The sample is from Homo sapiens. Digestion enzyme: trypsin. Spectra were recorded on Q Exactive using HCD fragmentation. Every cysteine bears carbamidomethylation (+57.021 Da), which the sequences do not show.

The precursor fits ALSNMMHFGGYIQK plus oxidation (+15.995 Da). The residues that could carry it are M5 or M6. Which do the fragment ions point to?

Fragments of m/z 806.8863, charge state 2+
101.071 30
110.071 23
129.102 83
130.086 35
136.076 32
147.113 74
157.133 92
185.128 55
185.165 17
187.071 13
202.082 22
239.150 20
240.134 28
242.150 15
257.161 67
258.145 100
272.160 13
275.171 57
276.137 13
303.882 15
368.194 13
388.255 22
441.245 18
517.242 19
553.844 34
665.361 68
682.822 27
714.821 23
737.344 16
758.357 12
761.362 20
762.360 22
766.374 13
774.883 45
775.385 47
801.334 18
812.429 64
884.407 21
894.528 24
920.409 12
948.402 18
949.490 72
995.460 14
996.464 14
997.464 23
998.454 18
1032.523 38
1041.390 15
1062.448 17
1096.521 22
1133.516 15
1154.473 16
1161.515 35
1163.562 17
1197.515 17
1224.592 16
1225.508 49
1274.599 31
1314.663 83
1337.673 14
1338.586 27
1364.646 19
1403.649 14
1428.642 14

Placement on M6 fits b5 at 517.242 and y9 at 1096.521; placement on M5 does not. The modification is located at M6, i.e. ALSNMM[Oxidation]HFGGYIQK.

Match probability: 98%
Ions assigned:
m/z 147.113: y1
m/z 275.171: y2
m/z 388.255: y3
m/z 665.361: y6
m/z 812.429: y7
m/z 949.490: y8
m/z 1096.521: y9
m/z 1428.642: y12
m/z 714.821: y12^2
m/z 185.128: b2
m/z 272.160: b3
m/z 517.242: b5
m/z 801.334: b7
m/z 948.402: b8
m/z 1062.448: b10
m/z 1225.508: b11
m/z 1338.586: b12
m/z 129.102: y1-18
m/z 130.086: y1-17
m/z 257.161: y2-18
m/z 258.145: y2-17
m/z 1032.523: y9-64
m/z 1163.562: y10-64
m/z 1364.646: y12-64
m/z 682.822: y12-64^2
m/z 762.360: y13-18^2
m/z 368.194: b4-18
m/z 884.407: b8-64
m/z 998.454: b10-64
m/z 1161.515: b11-64
m/z 1274.599: b12-64
m/z 157.133: a2
m/z 920.409: a8
m/z 1197.515: a11
m/z 774.883: precursor-64^2
m/z 202.082: internal SN
m/z 242.150: internal IQ
m/z 101.071: Imm-Q
m/z 110.071: Imm-H
m/z 136.076: Imm-Y
m/z 775.385: precursor-64^2 13C